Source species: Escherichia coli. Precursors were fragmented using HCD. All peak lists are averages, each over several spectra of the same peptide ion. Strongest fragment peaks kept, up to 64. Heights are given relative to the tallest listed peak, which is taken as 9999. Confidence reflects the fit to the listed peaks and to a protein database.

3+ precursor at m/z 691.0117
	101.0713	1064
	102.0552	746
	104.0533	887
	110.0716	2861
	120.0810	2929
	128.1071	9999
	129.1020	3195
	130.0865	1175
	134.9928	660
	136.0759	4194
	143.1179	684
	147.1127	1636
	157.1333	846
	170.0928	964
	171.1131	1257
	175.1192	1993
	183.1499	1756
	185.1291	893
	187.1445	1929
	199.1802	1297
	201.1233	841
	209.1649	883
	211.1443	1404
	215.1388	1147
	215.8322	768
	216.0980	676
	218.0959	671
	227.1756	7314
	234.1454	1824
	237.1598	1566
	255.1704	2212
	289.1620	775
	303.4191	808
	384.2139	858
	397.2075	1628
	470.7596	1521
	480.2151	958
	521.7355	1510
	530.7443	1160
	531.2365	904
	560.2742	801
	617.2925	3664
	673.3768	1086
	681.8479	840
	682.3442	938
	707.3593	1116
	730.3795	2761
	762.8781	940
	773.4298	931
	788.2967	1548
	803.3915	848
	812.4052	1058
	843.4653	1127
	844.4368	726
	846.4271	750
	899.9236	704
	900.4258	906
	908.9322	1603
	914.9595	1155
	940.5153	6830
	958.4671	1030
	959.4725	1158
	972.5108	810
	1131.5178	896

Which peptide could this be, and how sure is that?
- [Acetyl]-LVEYHQM[Oxidation]TAPLIGYYSK [99%]

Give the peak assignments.
y1 147.1127, y2 234.1454, y3 397.2075, y4 560.2742, y5 617.2925, y6 730.3795, y7 843.4653, y8 940.5153, y8++ 470.7596, y13++ 762.8781, y15++ 908.9322, y16++ 958.4671, b2 255.1704, b3 384.2139, b6 812.4052, b7++ 480.2151, b8++ 530.7443, b9 1131.5178, y1-H2O 129.1020, y1-NH3 130.0865, y15-H2O++ 899.9236, y15-NH3++ 900.4258, b2-H2O 237.1598, b8-H2O++ 521.7355, a1 128.1071, a2 227.1756, internal IG-CO 143.1179, internal IG 171.1131, internal PL-CO 183.1499, internal PL 211.1443, immonium Q 101.0713, immonium E 102.0552, immonium M 104.0533, immonium H 110.0716, immonium Y 136.0759, b8++ iso1 531.2365